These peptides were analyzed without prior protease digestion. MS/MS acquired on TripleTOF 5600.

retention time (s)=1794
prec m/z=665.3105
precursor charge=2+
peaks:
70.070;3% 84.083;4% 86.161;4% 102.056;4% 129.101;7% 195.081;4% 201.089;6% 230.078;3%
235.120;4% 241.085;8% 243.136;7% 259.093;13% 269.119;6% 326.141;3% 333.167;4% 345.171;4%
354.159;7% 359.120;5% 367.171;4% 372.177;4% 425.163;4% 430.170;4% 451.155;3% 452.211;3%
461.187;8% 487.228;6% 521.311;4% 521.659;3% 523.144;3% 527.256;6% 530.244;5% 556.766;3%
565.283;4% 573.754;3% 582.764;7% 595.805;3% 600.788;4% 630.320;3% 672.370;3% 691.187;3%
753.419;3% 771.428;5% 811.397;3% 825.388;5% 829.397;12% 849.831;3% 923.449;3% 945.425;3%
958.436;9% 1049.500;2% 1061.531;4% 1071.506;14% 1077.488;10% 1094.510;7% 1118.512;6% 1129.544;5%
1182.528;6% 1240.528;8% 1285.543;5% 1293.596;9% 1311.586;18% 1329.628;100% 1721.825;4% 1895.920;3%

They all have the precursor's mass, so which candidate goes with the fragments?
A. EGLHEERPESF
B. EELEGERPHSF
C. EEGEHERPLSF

Choose B, EELEGERPHSF. Matched ions (b and y): 3 for A, 9 for B and 5 for C.

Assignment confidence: confident
Assigned peaks: y4 487.23 | y7 829.40 | y8 958.44 | y9 1071.51 | y10²⁺ 600.79 | b2 259.09 | b3 372.18 | b9 1077.49 | b10²⁺ 582.76 | y7-H2O 811.40 | y9-H2O²⁺ 527.26 | b2-H2O 241.09 | b3-H2O 354.16 | b7-H2O 825.39 | b9-H2O²⁺ 530.24 | b10-H2O²⁺ 573.75 | a1 102.06 | a9 1049.50